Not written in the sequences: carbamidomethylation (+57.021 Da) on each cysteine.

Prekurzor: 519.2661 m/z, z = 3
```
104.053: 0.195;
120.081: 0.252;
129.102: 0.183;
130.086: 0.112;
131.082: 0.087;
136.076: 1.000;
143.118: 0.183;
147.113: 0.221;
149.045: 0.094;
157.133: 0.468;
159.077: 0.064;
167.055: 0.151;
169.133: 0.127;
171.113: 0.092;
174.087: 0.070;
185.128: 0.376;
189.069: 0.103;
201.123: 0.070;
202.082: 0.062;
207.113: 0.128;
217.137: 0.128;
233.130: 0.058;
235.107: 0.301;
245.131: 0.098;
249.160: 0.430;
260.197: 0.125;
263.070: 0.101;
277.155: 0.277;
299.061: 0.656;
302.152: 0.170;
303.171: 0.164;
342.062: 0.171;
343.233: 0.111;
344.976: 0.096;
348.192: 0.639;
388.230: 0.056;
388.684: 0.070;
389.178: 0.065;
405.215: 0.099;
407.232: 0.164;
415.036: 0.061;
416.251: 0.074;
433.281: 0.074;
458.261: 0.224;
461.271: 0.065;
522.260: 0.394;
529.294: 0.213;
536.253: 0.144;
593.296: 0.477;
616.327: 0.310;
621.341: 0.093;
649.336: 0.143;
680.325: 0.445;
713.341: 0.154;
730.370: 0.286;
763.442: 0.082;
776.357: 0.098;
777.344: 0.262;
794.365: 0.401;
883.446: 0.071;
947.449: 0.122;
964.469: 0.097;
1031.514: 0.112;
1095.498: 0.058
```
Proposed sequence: IAYLMGLNSADM[+15.9949]LK [secure]
Modifications: oxidation on M12
Molecular formula: C68H114N16O21S2
Theoretical neutral mass: 1554.7786 Da
Share of listed intensity explained: 80%
Bonds covered: 12 of 13
Residues the ladder does not order: I1-A2
Fragment annotation: imm. Y (136.076), b3 (348.192), y5 (593.296), a2 (157.133), y6 (680.325), internal YL-CO (249.160), y7 (794.365), y4 (522.260), b2 (185.128), y6-CH4SO (616.327), internal AY (235.107), y7-CH4SO (730.370), internal YL (277.155), y7-NH3 (777.344), y4-CH4SO (458.261), y1 (147.113), y5-CH4SO (529.294), imm. M (104.053), internal GL-CO (143.118), y1-H2O (129.102), internal LMG (302.152), y3 (407.232), y13-NH3^2 (713.341), b6 (649.336), internal LM-CO (217.137), internal AY-CO (207.113), y2 (260.197), y9-NH3 (947.449), y1-NH3 (130.086), y10-CH4SO (1031.514), y3-CH4SO (343.233), internal MG (189.069), internal DM[+15.9949] (263.070), y7-H2O (776.357), internal LM (245.131), y9 (964.469), a6 (621.341), internal GL (171.113), internal SA-CO (131.082), a4 (433.281), internal NS-CO (174.087), y7-H2O^2 (388.684), b4 (461.271), y7-NH3^2 (389.178), internal SA (159.077), internal NS (202.082)

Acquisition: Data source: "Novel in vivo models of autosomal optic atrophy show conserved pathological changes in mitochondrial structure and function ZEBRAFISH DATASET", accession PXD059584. The sample is from Danio rerio. The enzyme used for digestion was trypsin. Note that the instrument was Q Exactive. Fragment m/z values are singly charged equivalents where a charge could be assigned, and as recorded otherwise.